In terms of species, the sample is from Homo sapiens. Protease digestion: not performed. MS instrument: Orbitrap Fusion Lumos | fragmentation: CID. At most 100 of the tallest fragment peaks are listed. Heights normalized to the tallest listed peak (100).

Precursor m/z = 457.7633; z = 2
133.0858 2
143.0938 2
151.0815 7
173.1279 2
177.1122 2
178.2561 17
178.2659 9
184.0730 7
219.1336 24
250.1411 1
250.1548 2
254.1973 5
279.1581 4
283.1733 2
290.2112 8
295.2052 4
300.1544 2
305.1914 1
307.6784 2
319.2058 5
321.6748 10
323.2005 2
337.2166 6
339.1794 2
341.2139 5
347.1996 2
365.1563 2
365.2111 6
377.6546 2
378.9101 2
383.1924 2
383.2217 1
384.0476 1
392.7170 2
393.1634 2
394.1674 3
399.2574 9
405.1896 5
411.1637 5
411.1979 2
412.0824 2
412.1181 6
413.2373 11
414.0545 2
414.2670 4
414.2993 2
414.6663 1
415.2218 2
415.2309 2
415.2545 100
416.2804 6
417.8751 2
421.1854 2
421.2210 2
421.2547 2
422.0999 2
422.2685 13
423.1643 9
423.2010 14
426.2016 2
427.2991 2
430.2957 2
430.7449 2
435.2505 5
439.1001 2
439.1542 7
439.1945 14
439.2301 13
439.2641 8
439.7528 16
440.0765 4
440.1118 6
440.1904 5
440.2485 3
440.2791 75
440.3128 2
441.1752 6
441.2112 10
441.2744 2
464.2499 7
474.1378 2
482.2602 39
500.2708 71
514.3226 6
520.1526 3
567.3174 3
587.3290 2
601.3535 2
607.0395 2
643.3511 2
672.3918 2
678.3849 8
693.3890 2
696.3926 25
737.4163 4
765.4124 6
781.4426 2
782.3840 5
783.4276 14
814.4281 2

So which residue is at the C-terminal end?
L/I, that is, leucine or isoleucine.

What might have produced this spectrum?
EIASVPVSL
P(correct): 0.99
Other contenders: n/a

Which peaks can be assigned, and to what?
219.1336 is y2, 415.2545 is y4, 514.3226 is y5, 601.3535 is y6, 672.3918 is y7, 500.2708 is b5, 696.3926 is b7, 783.4276 is b8, 383.1924 is b4-H2O, 482.2602 is b5-H2O, 678.3849 is b7-H2O, 765.4124 is b8-H2O